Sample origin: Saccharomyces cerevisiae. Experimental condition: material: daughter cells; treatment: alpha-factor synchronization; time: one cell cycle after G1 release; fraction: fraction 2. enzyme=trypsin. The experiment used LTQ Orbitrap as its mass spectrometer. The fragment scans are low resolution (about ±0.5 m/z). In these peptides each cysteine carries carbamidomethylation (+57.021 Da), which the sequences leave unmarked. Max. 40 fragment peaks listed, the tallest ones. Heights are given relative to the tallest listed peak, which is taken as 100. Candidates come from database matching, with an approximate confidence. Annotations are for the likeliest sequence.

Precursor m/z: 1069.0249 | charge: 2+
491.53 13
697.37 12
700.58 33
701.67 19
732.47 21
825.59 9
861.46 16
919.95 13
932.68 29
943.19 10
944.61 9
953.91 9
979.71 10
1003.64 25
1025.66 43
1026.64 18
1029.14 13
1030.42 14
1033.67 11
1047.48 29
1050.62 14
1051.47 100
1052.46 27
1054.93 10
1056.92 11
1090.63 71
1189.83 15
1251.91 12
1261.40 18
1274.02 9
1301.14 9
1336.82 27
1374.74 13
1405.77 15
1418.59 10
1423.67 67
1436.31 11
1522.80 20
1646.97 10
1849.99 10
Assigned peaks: 732.47 -> y6 | 861.46 -> y7 | 932.68 -> y8 | 1003.64 -> y9 | 1090.63 -> y10 | 1189.83 -> y11 | 1336.82 -> y12 | 1423.67 -> y13 | 1522.80 -> y14 | 1033.67 -> y20++ | 1047.48 -> b11 | 1405.77 -> b15 | 1849.99 -> b19 | 697.37 -> b8-NH3 | 1030.42 -> b11-NH3
ID: AANEGTAVSFVSAAEDESLIR
Confidence: confident
PTMs: none | Bond coverage: 11 of 20 | Source protein: Pre-mRNA-splicing ATP-dependent RNA helicase PRP28 (PRP28, P23394) | Location: 531-551 | Organism: Saccharomyces cerevisiae